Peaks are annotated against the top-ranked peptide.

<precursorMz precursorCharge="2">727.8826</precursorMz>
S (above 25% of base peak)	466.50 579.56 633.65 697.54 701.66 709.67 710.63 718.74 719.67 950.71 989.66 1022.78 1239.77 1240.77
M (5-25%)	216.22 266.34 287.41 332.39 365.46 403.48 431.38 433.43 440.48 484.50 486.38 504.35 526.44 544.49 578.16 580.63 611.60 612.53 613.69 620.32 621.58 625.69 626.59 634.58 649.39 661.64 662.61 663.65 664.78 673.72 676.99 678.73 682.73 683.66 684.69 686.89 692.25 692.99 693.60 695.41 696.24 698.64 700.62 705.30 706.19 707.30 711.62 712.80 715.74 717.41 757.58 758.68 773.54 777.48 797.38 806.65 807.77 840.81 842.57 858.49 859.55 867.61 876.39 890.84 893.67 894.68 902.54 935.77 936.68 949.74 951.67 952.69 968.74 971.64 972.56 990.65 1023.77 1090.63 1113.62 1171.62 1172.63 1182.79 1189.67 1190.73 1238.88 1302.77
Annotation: 216.22 = b2+, 266.34 = y2+, 365.46 = y3+, 433.43 = b4+, 466.50 = y4+, 579.56 = y5+, 580.63 = y5+ isotope, 649.39 = b6+, 661.64 = y6-NH3+, 678.73 = y6+, 684.69 = y12++, 718.74 = precursor-H2O++, 777.48 = b7+, 806.65 = y7+, 807.77 = y7+ isotope, 858.49 = b8-H2O+, 876.39 = b8+, 935.77 = y8+, 936.68 = y8+ isotope, 971.64 = b9-H2O+, 989.66 = b9+, 990.65 = b9+ isotope, 1022.78 = y9+, 1023.77 = y9+ isotope, 1090.63 = b10+, 1171.62 = b11-H2O+, 1182.79 = y10+, 1189.67 = b11+, 1190.73 = b11+ isotope, 1239.77 = y11+, 1240.77 = y11+ isotope, 1302.77 = b12+
Top hit: SQGC[Carbamidomethyl]SEQVLTVLK[Label:13C(6)], 0.99
Mods: carbamidomethylation on C4 and a heavy SILAC label on K13
Molecular formula: C54[13C]6H105N17O22S
Error: -2.4 ppm
Share of listed intensity explained: 41%
Protein: DNA-dependent protein kinase catalytic subunit (PRKDC, P78527)
Residues: 3290-3302
Protein's organism: Homo sapiens
Measured neutral mass: 1453.751 Da

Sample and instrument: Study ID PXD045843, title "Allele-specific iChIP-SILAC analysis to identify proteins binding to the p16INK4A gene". Organism(s): Homo sapiens. Recorded for this sample: strain: HCT116; material: cells; treatment: anti-FLAG immunoprecipitation (iChIP of p16INK4A locus). Digested with trypsin. Fragmentation by CID; spectra measured on LTQ Orbitrap Velos. Fragment m/z values are accurate only to about 0.5.